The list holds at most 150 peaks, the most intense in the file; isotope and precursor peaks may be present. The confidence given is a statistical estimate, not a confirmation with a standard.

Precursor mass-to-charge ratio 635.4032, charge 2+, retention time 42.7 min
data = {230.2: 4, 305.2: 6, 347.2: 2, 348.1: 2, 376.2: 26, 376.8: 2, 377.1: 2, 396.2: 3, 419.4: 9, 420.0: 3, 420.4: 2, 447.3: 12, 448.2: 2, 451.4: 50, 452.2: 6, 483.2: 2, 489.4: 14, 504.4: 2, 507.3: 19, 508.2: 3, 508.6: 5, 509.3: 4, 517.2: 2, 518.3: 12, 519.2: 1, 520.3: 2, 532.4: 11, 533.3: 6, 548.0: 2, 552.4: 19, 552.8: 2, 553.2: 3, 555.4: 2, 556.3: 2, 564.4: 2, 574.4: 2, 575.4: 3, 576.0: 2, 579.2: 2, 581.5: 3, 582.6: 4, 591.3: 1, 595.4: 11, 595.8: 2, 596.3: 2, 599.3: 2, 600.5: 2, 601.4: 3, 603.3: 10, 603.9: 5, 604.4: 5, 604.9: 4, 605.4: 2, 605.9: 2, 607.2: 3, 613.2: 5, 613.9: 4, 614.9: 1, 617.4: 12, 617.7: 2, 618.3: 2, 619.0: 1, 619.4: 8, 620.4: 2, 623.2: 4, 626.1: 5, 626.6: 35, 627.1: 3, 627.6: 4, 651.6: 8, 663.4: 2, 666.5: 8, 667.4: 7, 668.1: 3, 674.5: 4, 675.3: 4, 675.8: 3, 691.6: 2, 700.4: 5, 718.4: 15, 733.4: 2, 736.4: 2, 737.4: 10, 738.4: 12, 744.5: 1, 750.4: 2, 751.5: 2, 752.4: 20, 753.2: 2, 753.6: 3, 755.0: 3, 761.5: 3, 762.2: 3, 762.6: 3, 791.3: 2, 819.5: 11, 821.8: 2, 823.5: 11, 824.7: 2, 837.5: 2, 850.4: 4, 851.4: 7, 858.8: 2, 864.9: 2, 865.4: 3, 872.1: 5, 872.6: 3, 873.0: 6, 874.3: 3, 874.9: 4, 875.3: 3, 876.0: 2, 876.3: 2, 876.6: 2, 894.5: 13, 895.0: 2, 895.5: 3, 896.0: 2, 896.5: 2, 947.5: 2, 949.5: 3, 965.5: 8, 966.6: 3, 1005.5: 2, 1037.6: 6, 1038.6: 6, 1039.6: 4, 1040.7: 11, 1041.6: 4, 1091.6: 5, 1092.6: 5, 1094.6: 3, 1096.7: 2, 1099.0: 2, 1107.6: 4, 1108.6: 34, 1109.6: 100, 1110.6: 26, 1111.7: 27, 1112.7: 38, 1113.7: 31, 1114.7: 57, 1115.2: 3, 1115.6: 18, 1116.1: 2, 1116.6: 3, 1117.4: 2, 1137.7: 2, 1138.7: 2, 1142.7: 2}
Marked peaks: 451.4: y1 +K[TMTpro], 552.4: y2 +T, 651.6: y3 +V, 752.4: y4 +T, 823.5: y5 +A, 894.5: y6 +A, 376.2: b1 +[TMTpro]-A, 447.3: b2 +A, 518.3: b3 +A, 619.4: b4 +T, 718.4: b5 +V, 819.5: b6 +T, 601.4: b4-H2O, 700.4: b5-H2O, 419.4: a2, 626.6: precursor-H2O(2+), 448.2: b2 isotope, 452.2: y1 isotope, 519.2: b3 isotope, 620.4: b4 isotope, 824.7: y5 isotope
Leading candidate: [TMTpro]-AAATVTK[TMTpro]
How sure: 99%
PTMs: a TMTpro tag on the N-terminus and a TMTpro tag on K7 | Calculated mass: 1268.7949 Da | Error: -2.4 ppm | Intensity explained: 26% | Bonds covered: 6 of 6 | Taxon: Homo sapiens | Precursor neutral mass: 1268.792 Da | Specificity: one end was not made by the enzyme | Order not shown by the fragments: none

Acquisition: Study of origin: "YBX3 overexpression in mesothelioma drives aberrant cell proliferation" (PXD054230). Sample: Homo sapiens. Conditions of this sample: material: cultured cells; mixed conditions: mesothelioma patient-derived cell lines 7T, 8T, 13T and healthy primary control cells. Proteolysis: trypsin. Instrument: Orbitrap Fusion Lumos; fragmentation: CID. Fragment tolerance: 0.5 m/z.